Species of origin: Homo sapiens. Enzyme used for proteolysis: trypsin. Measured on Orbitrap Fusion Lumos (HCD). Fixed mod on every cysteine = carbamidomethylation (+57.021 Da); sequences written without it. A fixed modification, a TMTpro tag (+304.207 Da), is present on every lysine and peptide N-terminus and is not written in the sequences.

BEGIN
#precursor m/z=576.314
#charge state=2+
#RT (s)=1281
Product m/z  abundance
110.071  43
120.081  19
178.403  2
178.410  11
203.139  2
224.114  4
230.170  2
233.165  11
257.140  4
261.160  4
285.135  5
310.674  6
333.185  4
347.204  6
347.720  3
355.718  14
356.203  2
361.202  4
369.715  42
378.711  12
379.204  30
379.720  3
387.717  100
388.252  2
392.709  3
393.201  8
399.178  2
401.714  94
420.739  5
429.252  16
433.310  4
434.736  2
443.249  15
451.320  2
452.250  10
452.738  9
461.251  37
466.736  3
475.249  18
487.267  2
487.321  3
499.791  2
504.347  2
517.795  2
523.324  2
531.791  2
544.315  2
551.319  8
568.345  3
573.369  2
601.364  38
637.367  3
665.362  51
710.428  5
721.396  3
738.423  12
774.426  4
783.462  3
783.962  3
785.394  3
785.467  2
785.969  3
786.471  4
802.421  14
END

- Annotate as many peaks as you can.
  401.714 b4++; 665.362 b3; 110.071 imm(H); 601.364 b3-CH4SO; 120.081 imm(F); 475.249 b5++; 802.421 b4; 738.423 b4-CH4SO; 452.250 b1; 393.201 b4-NH3++; 551.319 b2; 774.426 a4; 785.394 b4-NH3; 392.709 b4-H2O++; 466.736 b5-NH3++; 487.321 b2-CH4SO; 637.367 a3; 203.139 y2; 544.315 prec-CH4SO++; 531.791 b6++; 487.267 y4; 523.324 a2; 399.178 internal-NHF

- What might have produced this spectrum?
  M[Oxidation]VNHFIA (firm, 98%)

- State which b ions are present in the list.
  b1, b2, b3, b4, b5 and b6.

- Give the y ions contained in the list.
  y2 and y4.

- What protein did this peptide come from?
  Heat shock cognate 71 kDa protein (HSPA8, P11142), residues 237 to 243.

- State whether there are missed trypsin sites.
  No site was missed.